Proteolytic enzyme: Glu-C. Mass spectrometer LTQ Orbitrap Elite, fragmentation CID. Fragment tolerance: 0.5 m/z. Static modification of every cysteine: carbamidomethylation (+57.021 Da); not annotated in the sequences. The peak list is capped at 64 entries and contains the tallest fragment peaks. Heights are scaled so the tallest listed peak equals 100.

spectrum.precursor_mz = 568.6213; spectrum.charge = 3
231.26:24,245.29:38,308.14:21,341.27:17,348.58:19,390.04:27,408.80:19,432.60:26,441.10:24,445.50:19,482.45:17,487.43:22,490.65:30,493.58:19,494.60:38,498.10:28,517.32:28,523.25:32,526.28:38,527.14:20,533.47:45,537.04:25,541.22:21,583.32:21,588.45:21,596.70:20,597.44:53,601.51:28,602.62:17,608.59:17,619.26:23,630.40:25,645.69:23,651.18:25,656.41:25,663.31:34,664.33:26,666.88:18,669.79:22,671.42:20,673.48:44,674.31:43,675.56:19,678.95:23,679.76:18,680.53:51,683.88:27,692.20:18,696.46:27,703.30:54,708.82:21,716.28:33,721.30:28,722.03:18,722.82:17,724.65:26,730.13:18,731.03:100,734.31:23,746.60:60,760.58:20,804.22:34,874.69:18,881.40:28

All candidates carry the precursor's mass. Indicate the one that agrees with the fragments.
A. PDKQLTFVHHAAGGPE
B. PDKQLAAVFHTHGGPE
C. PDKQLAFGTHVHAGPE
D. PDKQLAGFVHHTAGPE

Choice B, PDKQLAAVFHTHGGPE. The matched b and y ions number 9 for A, 13 for B, 7 for C and 7 for D.

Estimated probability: 99%
What each peak is: {"y2": 245.29, "b3 or y4-18": 341.27, "y10^2": 526.28, "y6": 597.44, "b12^2": 673.48, "b7": 724.65, "y7": 734.31, "y14^2": 746.60, "y15^2": 804.22, "y8": 881.40}